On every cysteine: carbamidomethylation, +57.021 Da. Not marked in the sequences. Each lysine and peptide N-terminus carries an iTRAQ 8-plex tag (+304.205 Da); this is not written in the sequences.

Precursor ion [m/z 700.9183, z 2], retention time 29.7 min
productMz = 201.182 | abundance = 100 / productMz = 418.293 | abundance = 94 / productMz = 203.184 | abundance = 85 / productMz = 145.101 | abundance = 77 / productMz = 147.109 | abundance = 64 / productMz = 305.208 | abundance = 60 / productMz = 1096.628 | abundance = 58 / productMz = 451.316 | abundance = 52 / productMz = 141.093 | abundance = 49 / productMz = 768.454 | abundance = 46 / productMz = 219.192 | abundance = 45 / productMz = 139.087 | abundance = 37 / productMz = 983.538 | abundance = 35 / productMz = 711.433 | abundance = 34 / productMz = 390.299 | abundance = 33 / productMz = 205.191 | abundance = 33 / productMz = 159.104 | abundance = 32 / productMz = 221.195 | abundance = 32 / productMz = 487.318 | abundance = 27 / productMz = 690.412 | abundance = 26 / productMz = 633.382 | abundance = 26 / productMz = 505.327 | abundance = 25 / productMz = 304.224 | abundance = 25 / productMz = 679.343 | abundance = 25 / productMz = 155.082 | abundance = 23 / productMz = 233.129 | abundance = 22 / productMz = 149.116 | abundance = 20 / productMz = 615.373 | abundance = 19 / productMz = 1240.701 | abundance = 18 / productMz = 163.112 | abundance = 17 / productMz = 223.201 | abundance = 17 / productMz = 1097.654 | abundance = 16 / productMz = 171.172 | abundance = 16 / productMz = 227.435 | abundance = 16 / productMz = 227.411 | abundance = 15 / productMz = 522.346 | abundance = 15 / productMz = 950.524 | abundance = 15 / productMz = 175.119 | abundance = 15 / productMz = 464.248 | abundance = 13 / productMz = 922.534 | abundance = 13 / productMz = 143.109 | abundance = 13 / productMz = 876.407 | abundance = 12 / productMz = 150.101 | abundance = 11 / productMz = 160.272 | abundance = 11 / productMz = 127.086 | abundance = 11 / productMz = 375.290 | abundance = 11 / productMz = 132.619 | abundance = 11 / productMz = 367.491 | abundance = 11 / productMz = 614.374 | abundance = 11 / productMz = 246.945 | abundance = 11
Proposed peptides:
1. ISQGPYK (99%)
Modified residues: only the fixed ones
Calculated mass: 1399.8285 Da
Precursor error: -4.6 ppm
Cleavages seen: 6 of 6
Precursor neutral mass: 1399.822 Da
Residues whose order the peaks leave open: none
Peak assignments: 418.29 (b1) | 451.32 (y1) | 768.45 (y4) | 983.54 (y6) | 711.43 (y3) | 390.30 (a1) | 487.32 (b2-H2O) | 690.41 (b4) | 633.38 (b3) | 505.33 (b2) | 615.37 (b3-H2O) | 950.52 (b6) | 614.37 (y2)

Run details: The biological source of the sample is Capra hircus. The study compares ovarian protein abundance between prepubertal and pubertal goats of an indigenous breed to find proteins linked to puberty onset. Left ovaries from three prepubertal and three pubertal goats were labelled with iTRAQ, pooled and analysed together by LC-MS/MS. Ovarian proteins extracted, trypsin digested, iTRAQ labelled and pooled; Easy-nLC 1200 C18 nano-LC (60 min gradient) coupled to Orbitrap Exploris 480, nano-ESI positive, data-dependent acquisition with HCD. Digestion of the proteins employed trypsin.